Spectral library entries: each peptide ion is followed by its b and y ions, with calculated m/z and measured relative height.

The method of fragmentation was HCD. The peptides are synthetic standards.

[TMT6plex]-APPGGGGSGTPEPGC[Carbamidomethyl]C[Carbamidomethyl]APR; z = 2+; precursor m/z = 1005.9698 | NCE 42
175.1190 11 y1
272.1717 24 y2
301.2073 81 b1
343.2088 11 y3
398.2601 11 b2
503.2395 9 y4
552.3343 2 b4
609.3558 2 b5
663.2701 5 y5
666.3773 1 b6
720.2916 5 y6
723.3987 2 b7
807.3434 4 y17²⁺
810.4307 1 b8
817.3444 100 y7
855.8698 10 y18²⁺
946.3870 4 y8
968.4999 4 b10
1043.4397 48 y9
1144.4874 4 y10
1194.5952 2 b12
1201.5089 7 y11
1288.5409 3 y12
1345.5624 2 y13
1402.5839 3 y14
1459.6052 2 y15
1516.6267 6 y16
1613.6794 6 y17
1710.7323 3 y18

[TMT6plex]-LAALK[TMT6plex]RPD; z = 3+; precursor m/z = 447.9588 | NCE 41
231.0975 54 y2
343.2543 41 b1
387.1987 10 y3
414.2914 74 b2
429.2740 2 y5²⁺
464.7925 6 y6²⁺
478.3389 34 b5²⁺
485.3285 100 b3
500.3111 24 y7²⁺
598.4125 30 b4
857.5406 4 y5
928.5778 4 y6
999.6149 11 y7

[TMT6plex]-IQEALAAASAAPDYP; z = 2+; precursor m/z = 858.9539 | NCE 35
116.0706 27 y1
279.1339 38 y2
343.2543 13 b1
471.3128 13 b2
491.2137 26 y4
600.3555 22 b3
671.3926 54 b4
784.4766 81 b5
855.5137 100 b6
926.5508 55 b7
997.5880 54 b8
1084.6200 38 b9
1155.6571 20 b10
1226.6942 39 b11

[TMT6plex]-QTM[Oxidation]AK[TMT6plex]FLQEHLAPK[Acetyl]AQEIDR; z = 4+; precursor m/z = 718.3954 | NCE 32
120.0811 4 imm. F
175.1190 22 y1
290.1459 2 y2
358.2288 3 b1
403.2299 5 y3
451.2405 2 y7²⁺
499.7669 87 y8²⁺
517.8071 11 b5²⁺
535.2855 15 y9²⁺
563.6447 100 b10³⁺
563.9688 75 y14³⁺
591.3413 12 b6²⁺
601.3394 48 b11³⁺
606.3119 2 b3
625.0184 68 b12³⁺
647.8833 17 b7²⁺
660.3311 12 y5
711.9126 25 b8²⁺
714.0712 5 b14³⁺
731.3682 21 y6
737.7502 2 b15³⁺
776.4339 74 b9²⁺
780.4364 2 b16³⁺
823.4506 5 b17³⁺
844.9634 26 b10²⁺
845.4496 20 y14²⁺
899.4876 3 b19³⁺
901.5054 15 b11²⁺
937.0239 13 b12²⁺
998.5266 93 y8
1069.5636 36 y9
1182.6477 8 y10

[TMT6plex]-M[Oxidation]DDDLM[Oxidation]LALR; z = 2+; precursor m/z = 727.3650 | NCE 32
175.1190 100 y1
288.2030 10 y2
359.2401 12 y3
377.2056 12 b1
472.3242 16 y4
492.2325 16 b2
607.2595 21 b3
722.2864 48 b4
732.4437 52 y6
835.3705 25 b5
847.4706 25 y7
962.4976 18 y8
982.4059 20 b6
1077.5245 17 y9
1095.4900 5 b7
1166.5271 11 b8
1279.6111 5 b9

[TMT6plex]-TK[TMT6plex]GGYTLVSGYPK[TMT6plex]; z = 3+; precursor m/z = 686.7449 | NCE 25
237.1679 7 y2²⁺
318.6996 1 y3²⁺
344.7415 1 b2²⁺
376.2757 3 y1
390.7263 2 y5²⁺
401.7630 2 b4²⁺
473.3285 85 y2
483.2946 8 b5²⁺
533.8185 24 b6²⁺
590.3605 64 b7²⁺
636.3918 9 y3
639.8947 100 b8²⁺
683.4108 55 b9²⁺
693.4133 30 y4
711.9215 36 b10²⁺
780.4453 53 y5
793.4531 52 b11²⁺
864.5084 2 y12²⁺
879.5137 13 y6
992.5978 3 y7
1093.6455 2 y8
1179.7137 2 b7

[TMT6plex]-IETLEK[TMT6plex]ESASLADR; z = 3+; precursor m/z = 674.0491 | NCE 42
175.1190 100 y1
290.1459 5 y2
343.2543 24 b1
361.1830 5 y3
472.2969 21 b2
474.2671 3 y4
561.2991 6 y5
573.3445 16 b3
586.8682 7 b6²⁺
603.3380 8 y9²⁺
632.3362 5 y6
651.3895 7 b7²⁺
667.8593 2 y10²⁺
686.4286 9 b4
694.9055 9 b8²⁺
719.3682 12 y7
724.4013 4 y11²⁺
730.4241 7 b9²⁺
773.9401 10 b10²⁺
774.9252 5 y12²⁺
815.4712 10 b5
830.4821 5 b11²⁺
839.4465 6 y13²⁺
848.4108 5 y8
923.5141 7 b13²⁺
1205.6687 2 y9
1334.7113 1 y10

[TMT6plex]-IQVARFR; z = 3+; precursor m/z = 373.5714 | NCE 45
175.1190 84 y1
239.6479 2 y3²⁺
275.1664 2 y4²⁺
322.1874 35 y2
324.7007 3 y5²⁺
343.2543 100 b1
388.7299 6 y6²⁺
471.3128 40 b2
549.3256 3 y4
570.3813 4 b3
648.3940 2 y5
776.4526 2 y6

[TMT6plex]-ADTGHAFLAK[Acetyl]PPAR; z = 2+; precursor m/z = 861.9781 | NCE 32
175.1190 29 y1
301.2073 25 b1
343.2088 5 y3
416.2343 100 b2
440.2616 98 y4
465.2375 22 b7²⁺
517.2819 24 b3
521.7796 13 b8²⁺
557.2982 8 b9²⁺
574.3034 30 b4
610.3671 21 y5
642.3509 7 b10²⁺
681.4042 26 y6
711.3623 41 b5
782.3994 49 b6
794.4883 24 y7
929.4678 28 b7
941.5567 34 y8
1012.5938 38 y9
1042.5519 22 b8
1113.5890 25 b9
1149.6527 18 y10
1206.6742 18 y11
1283.6946 27 b10
1307.7219 42 y12
1422.7488 12 y13

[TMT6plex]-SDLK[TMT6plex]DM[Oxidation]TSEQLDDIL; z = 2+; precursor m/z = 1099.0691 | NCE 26
317.2022 2 b1
432.2292 14 b2
545.3132 1 b3
633.3442 1 b7²⁺
676.8602 1 b8²⁺
716.3825 1 y6
741.3815 7 b9²⁺
805.4108 14 b10²⁺
861.9528 22 b11²⁺
902.5712 3 b4
919.4663 38 b12²⁺
976.9798 100 b13²⁺
1017.5981 16 b5
1033.5048 71 y9
1180.5402 3 y10
1352.7131 1 b8
1481.7557 2 b9
1765.9091 1 y13

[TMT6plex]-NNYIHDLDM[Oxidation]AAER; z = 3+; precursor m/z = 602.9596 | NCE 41
175.1190 28 y1
304.1616 2 y2
344.2131 14 b1
375.1987 5 y3
436.2348 11 b5²⁺
446.2358 11 y4
458.2561 100 b2
493.7483 28 b6²⁺
537.2377 1 y9²⁺
550.2903 4 b7²⁺
607.8038 11 b8²⁺
621.3194 95 b3
708.2981 3 y6
734.4034 48 b4
821.3822 2 y7
936.4091 3 y8